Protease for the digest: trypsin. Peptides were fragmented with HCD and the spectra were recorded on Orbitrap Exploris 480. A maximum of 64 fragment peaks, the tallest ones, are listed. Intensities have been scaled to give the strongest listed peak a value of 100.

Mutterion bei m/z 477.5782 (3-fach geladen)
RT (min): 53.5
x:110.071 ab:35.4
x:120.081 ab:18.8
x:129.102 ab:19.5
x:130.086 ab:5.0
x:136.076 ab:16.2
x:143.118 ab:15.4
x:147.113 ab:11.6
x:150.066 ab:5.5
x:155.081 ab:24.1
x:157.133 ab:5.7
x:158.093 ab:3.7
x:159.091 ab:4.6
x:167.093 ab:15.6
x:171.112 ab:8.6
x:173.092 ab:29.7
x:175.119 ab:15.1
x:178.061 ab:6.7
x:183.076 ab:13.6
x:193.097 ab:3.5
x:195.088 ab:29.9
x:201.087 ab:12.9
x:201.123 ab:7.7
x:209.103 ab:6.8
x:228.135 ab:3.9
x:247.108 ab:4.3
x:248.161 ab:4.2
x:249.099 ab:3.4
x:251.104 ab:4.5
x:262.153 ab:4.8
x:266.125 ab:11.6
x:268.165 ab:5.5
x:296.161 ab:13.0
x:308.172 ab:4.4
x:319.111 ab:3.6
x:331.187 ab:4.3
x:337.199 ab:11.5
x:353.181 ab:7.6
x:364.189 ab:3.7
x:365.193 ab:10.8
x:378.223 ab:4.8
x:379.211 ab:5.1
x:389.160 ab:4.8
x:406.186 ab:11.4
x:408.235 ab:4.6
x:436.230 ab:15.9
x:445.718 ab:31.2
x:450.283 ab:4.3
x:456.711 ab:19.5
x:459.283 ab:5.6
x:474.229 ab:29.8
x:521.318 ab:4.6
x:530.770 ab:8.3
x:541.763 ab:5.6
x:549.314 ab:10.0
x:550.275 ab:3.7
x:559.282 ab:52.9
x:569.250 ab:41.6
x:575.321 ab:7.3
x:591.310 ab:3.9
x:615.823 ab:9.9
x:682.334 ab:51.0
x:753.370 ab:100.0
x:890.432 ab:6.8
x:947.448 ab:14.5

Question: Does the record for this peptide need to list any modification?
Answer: Yes; carbamidomethylation on C11.

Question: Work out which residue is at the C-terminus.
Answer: Arginine, written R.

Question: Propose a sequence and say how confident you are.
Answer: EALGLGHAIYC[Carbamidomethyl]AR
How sure: 0.99

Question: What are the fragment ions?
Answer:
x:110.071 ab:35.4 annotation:imm(H)
x:120.081 ab:18.8 annotation:?
x:129.102 ab:19.5 annotation:?
x:130.086 ab:5.0 annotation:?
x:136.076 ab:16.2 annotation:imm(Y)
x:143.118 ab:15.4 annotation:internal LG-CO
x:147.113 ab:11.6 annotation:?
x:150.066 ab:5.5 annotation:?
x:155.081 ab:24.1 annotation:?
x:157.133 ab:5.7 annotation:?
x:158.093 ab:3.7 annotation:y1-NH3
x:159.091 ab:4.6 annotation:?
x:167.093 ab:15.6 annotation:internal GH-CO
x:171.112 ab:8.6 annotation:internal LG
x:173.092 ab:29.7 annotation:a2
x:175.119 ab:15.1 annotation:y1
x:178.061 ab:6.7 annotation:?
x:183.076 ab:13.6 annotation:b2-H2O
x:193.097 ab:3.5 annotation:?
x:195.088 ab:29.9 annotation:internal GH
x:201.087 ab:12.9 annotation:b2
x:201.123 ab:7.7 annotation:?
x:209.103 ab:6.8 annotation:internal HA
x:228.135 ab:3.9 annotation:internal GLG
x:247.108 ab:4.3 annotation:?
x:248.161 ab:4.2 annotation:?
x:249.099 ab:3.4 annotation:?
x:251.104 ab:4.5 annotation:?
x:262.153 ab:4.8 annotation:?
x:266.125 ab:11.6 annotation:internal GHA
x:268.165 ab:5.5 annotation:?
x:296.161 ab:13.0 annotation:b3-H2O
x:308.172 ab:4.4 annotation:internal LGH
x:319.111 ab:3.6 annotation:?
x:331.187 ab:4.3 annotation:?
x:337.199 ab:11.5 annotation:?
x:353.181 ab:7.6 annotation:b4-H2O
x:364.189 ab:3.7 annotation:?
x:365.193 ab:10.8 annotation:internal GLGH
x:378.223 ab:4.8 annotation:?
x:379.211 ab:5.1 annotation:internal LGHA
x:389.160 ab:4.8 annotation:y3-NH3
x:406.186 ab:11.4 annotation:y3
x:408.235 ab:4.6 annotation:?
x:436.230 ab:15.9 annotation:?
x:445.718 ab:31.2 annotation:y7 2+
x:450.283 ab:4.3 annotation:?
x:456.711 ab:19.5 annotation:?
x:459.283 ab:5.6 annotation:?
x:474.229 ab:29.8 annotation:y8 2+
x:521.318 ab:4.6 annotation:?
x:530.770 ab:8.3 annotation:y9 2+
x:541.763 ab:5.6 annotation:?
x:549.314 ab:10.0 annotation:?
x:550.275 ab:3.7 annotation:?
x:559.282 ab:52.9 annotation:y10 2+
x:569.250 ab:41.6 annotation:y4
x:575.321 ab:7.3 annotation:?
x:591.310 ab:3.9 annotation:?
x:615.823 ab:9.9 annotation:y11 2+
x:682.334 ab:51.0 annotation:y5
x:753.370 ab:100.0 annotation:y6
x:890.432 ab:6.8 annotation:y7
x:947.448 ab:14.5 annotation:y8

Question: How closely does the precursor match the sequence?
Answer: The calculated value is m/z 477.5785, and the resulting error is -0.6 ppm.

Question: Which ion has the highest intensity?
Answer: The signal at m/z 753.370 corresponds to y6, namely the last 6 residues (AIYCAR), charge 1+.

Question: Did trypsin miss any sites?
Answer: Missed sites: 0.

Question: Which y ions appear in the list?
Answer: y1, y3, y4, y5, y6, y7, y8, y9, y10 and y11.